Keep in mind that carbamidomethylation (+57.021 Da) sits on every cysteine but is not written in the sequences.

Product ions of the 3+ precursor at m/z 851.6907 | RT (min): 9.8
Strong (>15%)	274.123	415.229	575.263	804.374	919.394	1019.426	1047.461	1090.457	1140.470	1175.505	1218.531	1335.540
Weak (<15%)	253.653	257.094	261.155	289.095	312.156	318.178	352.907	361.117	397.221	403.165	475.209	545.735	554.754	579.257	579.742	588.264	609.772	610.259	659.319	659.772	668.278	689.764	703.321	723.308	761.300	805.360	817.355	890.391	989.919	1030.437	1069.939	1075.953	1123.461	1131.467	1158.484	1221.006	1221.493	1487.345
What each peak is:
| m/z | ion |
|---|---|
| 261.155 | y3 |
| 274.123 | b2 |
| 289.095 | int. QC |
| 318.178 | y4 |
| 361.117 | int. CEA |
| 403.165 | b3 |
| 415.229 | y5 |
| 545.735 | b10 2+ |
| 575.263 | y6 |
| 579.257 | y11-H2O 2+ |
| 579.742 | y11-NH3 2+ |
| 588.264 | y11 2+ |
| 609.772 | b11 2+ |
| 659.319 | b6 |
| 659.772 | y12-NH3 2+ |
| 668.278 | y12 2+ |
| 703.321 | y7 |
| 723.308 | y13-H2O 2+ |
| 804.374 | y8 |
| 890.391 | b8 |
| 919.394 | y9 |
| 989.919 | b17 2+ |
| 1019.426 | b9 |
| 1030.437 | y10-NH3 |
| 1047.461 | y10 |
| 1069.939 | b18 2+ |
| 1075.953 | y20 2+ |
| 1090.457 | b10 |
| 1131.467 | y21-H2O 2+ |
| 1140.470 | y21 2+ |
| 1158.484 | y11-NH3 |
| 1175.505 | y11 |
| 1218.531 | b11 |
| 1335.540 | y12 |
Suggested sequence: ICEAGKCAEAQCQQDTQCPGGGK (high, 99%)
Share of listed intensity explained: 83% | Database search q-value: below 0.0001 | From protein: OmpA family protein (MXAN_5152, Q1D218)

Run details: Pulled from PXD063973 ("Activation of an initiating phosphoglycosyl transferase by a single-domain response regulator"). Taxonomy: Myxococcus xanthus DK 1622. Experimental condition: strain: DK1622 background; material: cells. Proteins were cut into peptides with trypsin. The mass spectrometer used was Orbitrap Exploris 480, with HCD as the fragmentation method.